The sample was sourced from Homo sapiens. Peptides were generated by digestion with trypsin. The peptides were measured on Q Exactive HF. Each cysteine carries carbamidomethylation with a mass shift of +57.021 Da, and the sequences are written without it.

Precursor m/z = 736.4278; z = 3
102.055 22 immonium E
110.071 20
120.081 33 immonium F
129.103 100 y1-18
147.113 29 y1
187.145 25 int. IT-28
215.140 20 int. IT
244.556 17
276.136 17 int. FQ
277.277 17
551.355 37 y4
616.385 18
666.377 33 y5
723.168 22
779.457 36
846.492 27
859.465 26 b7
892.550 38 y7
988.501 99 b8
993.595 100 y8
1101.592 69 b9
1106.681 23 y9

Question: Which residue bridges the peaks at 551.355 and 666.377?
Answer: The gap is 115.022, which matches aspartate (D), residue mass 115.027.

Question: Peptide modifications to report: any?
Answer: None to report.

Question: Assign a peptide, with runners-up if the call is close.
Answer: KFQILNDEIITILDKYLK
Probability correct: 99%
Next best: -

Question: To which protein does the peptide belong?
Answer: Cytoplasmic FMR1-interacting protein 1 (CYFIP1, Q7L576), residues 1210 to 1227.

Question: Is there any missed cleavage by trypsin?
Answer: The peptide has 2, after K1 and K15.

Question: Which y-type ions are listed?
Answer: y1, y4, y5, y7, y8 and y9.

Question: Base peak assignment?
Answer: Ion: y8. m/z: 993.595. Corresponds to the last 8 residues (TILDKYLK), charge 1+.